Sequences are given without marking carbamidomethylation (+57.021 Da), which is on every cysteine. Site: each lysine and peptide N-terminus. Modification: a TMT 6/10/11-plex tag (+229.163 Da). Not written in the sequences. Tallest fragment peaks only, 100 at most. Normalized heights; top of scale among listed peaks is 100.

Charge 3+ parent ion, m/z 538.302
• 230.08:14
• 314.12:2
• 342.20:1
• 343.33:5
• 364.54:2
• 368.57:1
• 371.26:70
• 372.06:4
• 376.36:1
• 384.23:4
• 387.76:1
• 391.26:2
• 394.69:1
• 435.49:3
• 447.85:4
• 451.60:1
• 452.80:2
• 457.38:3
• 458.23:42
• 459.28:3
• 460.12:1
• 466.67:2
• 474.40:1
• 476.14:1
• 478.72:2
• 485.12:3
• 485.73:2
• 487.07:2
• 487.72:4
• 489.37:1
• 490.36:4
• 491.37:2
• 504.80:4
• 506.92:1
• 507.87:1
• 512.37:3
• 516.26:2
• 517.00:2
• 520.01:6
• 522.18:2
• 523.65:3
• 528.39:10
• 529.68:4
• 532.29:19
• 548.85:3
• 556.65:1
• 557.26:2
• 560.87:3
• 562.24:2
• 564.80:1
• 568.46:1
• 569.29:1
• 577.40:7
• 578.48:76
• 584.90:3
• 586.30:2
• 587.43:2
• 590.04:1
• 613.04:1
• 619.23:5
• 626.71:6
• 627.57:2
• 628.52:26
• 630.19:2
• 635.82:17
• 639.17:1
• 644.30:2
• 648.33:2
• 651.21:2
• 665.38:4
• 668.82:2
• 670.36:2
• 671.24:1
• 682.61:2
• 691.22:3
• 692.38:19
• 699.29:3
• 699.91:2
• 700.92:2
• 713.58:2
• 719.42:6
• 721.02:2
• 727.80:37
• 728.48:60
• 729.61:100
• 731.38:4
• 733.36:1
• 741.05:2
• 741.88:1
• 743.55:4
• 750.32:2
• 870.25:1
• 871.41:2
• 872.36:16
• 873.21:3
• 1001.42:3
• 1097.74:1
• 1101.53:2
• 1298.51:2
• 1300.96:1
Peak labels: no ion series assigned
Best match: no peptide assigned
Measured neutral mass: 1611.884 Da

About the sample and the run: The study's record names Homo sapiens and Mus musculus. Recorded for this sample: material: sorted blood reticulocytes; method: TMT multiplexed, SPS-MS3 with FAIMS; fraction: BPRP fraction 04. The proteins were cleaved with trypsin. Peptide fragmentation: CID. Fragments were measured at unit resolution, so match them within 0.5 m/z.